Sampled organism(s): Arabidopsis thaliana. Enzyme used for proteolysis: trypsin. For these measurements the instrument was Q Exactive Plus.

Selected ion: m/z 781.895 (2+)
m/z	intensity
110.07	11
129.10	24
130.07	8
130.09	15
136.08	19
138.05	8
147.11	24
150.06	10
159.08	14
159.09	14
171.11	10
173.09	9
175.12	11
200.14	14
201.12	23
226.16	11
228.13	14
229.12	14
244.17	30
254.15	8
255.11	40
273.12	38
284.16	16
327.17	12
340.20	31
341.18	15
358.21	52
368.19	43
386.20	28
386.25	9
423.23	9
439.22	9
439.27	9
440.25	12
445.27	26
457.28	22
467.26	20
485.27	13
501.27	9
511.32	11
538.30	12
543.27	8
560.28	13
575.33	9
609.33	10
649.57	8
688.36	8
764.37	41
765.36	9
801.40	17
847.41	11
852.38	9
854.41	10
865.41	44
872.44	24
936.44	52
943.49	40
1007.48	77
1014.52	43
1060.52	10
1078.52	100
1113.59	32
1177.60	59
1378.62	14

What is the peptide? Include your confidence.
GGTGIVAAATGM(+15.99)DGQIK
Posterior probability: 0.99

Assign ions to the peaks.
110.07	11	none
129.10	24	y1-H2O
130.07	8	none
130.09	15	y1-NH3
136.08	19	none
138.05	8	none
147.11	24	y1
150.06	10	none
159.08	14	int GT
159.09	14	none
171.11	10	int GI
173.09	9	int AT
175.12	11	none
200.14	14	none
201.12	23	none
226.16	11	none
228.13	14	none
229.12	14	none
244.17	30	none
254.15	8	none
255.11	40	b4-H2O
273.12	38	b4
284.16	16	none
327.17	12	none
340.20	31	none
341.18	15	none
358.21	52	a5
368.19	43	b5-H2O
386.20	28	b5
386.25	9	none
423.23	9	none
439.22	9	none
439.27	9	none
440.25	12	none
445.27	26	y4
457.28	22	a6
467.26	20	b6-H2O
485.27	13	b6
501.27	9	none
511.32	11	none
538.30	12	b7-H2O
543.27	8	none
560.28	13	none
575.33	9	none
609.33	10	b8-H2O
649.57	8	none
688.36	8	none
764.37	41	y7
765.36	9	none
801.40	17	none
847.41	11	none
852.38	9	none
854.41	10	none
865.41	44	y8
872.44	24	y9-CH4SO
936.44	52	y9
943.49	40	none
1007.48	77	y10
1014.52	43	y11-CH4SO
1060.52	10	none
1078.52	100	y11
1113.59	32	y12-CH4SO
1177.60	59	none
1378.62	14	none

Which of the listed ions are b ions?
b4, b5 and b6.

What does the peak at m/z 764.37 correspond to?
m/z 764.37 is identified as y7, representing the last 7 residues (GMDGQIK), charge 1+.